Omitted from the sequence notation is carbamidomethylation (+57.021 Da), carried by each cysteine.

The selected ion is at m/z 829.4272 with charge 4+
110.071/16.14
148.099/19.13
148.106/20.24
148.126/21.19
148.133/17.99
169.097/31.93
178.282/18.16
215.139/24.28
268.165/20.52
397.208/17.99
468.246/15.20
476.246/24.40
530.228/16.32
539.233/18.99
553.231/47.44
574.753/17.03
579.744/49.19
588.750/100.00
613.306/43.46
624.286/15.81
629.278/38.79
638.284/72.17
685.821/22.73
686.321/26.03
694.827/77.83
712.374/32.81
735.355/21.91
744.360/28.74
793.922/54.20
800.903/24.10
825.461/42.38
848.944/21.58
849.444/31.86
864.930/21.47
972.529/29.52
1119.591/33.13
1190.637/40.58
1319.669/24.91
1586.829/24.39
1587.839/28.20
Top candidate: ELEESHDQHAVLVLQPAVEAFFLVHATER
Chance of being right: 99%
Calculated mass: 3313.6731 Da | Explained intensity: 87% | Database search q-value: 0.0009 | Protein: E3 ubiquitin-protein ligase HUWE1 (HUWE1, Q7Z6Z7)
Matched peaks:
110.071/16.14 <imm H>
148.099/19.13 <n/a>
148.106/20.24 <n/a>
148.126/21.19 <n/a>
148.133/17.99 <n/a>
169.097/31.93 <int. PA>
178.282/18.16 <n/a>
215.139/24.28 <a2>
268.165/20.52 <int. PAV>
397.208/17.99 <int. PAVE>
468.246/15.20 <int. PAVEA>
476.246/24.40 <y4>
530.228/16.32 <n/a>
539.233/18.99 <n/a>
553.231/47.44 <b9++>
574.753/17.03 <n/a>
579.744/49.19 <b10-H2O++>
588.750/100.00 <b10++>
613.306/43.46 <y5>
624.286/15.81 <n/a>
629.278/38.79 <b11-H2O++>
638.284/72.17 <b11++>
685.821/22.73 <b12-H2O++>
686.321/26.03 <b12-NH3++>
694.827/77.83 <b12++>
712.374/32.81 <y6>
735.355/21.91 <b13-H2O++>
744.360/28.74 <b13++>
793.922/54.20 <y14++>
800.903/24.10 <b14++>
825.461/42.38 <y7>
848.944/21.58 <y15-H2O++>
849.444/31.86 <y15-NH3++>
864.930/21.47 <b15++>
972.529/29.52 <y8>
1119.591/33.13 <y9>
1190.637/40.58 <y10>
1319.669/24.91 <y11>
1586.829/24.39 <y14>
1587.839/28.20 <y14 isotope>

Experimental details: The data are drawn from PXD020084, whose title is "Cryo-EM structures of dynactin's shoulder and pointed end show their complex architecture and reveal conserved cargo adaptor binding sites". Species of origin: Homo sapiens. Experimental condition: run type: fraction series; material: purified dynactin complex from brain; treatment: BS3 crosslinking; dose: 1.5 mM BS3; time: 2 hours crosslinking at 4 °C; extract: strong cation exchange crosslink enrichment; fraction: SCX fractions 20-21. The peptides result from digestion with trypsin. Instrument of acquisition: Orbitrap Fusion Lumos.